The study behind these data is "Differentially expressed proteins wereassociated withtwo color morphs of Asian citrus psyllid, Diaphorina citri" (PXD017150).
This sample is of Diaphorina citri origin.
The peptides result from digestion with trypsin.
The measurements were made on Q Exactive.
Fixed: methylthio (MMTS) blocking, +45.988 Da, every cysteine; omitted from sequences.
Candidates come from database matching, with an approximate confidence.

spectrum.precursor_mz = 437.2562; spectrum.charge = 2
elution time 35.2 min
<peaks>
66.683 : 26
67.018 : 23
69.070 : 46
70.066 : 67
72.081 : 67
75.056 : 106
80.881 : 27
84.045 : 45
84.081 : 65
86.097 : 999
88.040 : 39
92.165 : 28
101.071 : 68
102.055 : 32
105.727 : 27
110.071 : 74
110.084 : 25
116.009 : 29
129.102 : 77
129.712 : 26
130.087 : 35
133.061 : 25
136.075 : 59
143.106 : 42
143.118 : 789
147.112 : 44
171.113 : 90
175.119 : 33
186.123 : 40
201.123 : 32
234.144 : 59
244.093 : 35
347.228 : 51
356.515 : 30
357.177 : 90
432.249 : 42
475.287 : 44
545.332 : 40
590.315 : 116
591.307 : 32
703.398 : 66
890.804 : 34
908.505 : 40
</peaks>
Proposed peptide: GIIDQLSK [0.99]
Mods: none
Molecular formula: C38H68N10O13
Calculated mass: 872.4967 Da
Mass error: +1.3 ppm
Intensity explained: 73%
Bond coverage: 6 of 7
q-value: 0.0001
Protein: Serine protease inhibitor 3/4 isoform X1 (LOC103518206, A0A3Q0JCE8)
Protein's organism: Diaphorina citri
Interpreted peaks: y1 147.112 | y2 234.144 | y3 347.228 | y4 475.287 | y5 590.315 | y6 703.398 | b2 171.113 | y1-H2O 129.102 | y1-NH3 130.087 | a2 143.118 | internal LS 201.123 | internal DQ 244.093 | internal IDQ 357.177 | imm Q-NH3 84.045 | imm K-NH3 84.081 | imm L/I 86.097 | imm D 88.040 | imm Q 101.071